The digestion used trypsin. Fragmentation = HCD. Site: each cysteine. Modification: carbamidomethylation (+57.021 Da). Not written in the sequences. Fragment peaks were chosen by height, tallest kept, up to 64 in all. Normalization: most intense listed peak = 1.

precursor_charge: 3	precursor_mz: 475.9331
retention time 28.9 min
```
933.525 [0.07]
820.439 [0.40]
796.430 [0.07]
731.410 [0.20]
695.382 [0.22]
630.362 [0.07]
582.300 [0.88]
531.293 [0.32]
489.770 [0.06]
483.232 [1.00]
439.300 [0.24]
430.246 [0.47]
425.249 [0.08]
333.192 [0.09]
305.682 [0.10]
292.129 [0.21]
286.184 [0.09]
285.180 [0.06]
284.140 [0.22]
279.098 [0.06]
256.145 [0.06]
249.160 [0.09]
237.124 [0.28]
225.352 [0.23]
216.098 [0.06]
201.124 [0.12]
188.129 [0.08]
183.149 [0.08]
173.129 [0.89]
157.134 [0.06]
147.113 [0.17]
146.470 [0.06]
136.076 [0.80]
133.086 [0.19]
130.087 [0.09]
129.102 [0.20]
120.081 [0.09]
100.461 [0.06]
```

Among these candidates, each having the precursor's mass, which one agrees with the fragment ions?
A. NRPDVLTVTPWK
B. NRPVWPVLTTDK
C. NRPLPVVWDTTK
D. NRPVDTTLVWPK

It's A: NRPDVLTVTPWK.

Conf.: 0.99
Identified fragments:
129.102  y1-H2O+
130.087  y1-NH3+
147.113  y1+
173.129  int. TV-CO
201.124  int. TV
256.145  int. PW-CO
284.140  int. PW
333.192  y2+
430.246  y3+
483.232  b4+
489.770  b9-H2O++
531.293  y4+
582.300  b5+
630.362  y5+
695.382  b6+
731.410  y6+
796.430  b7+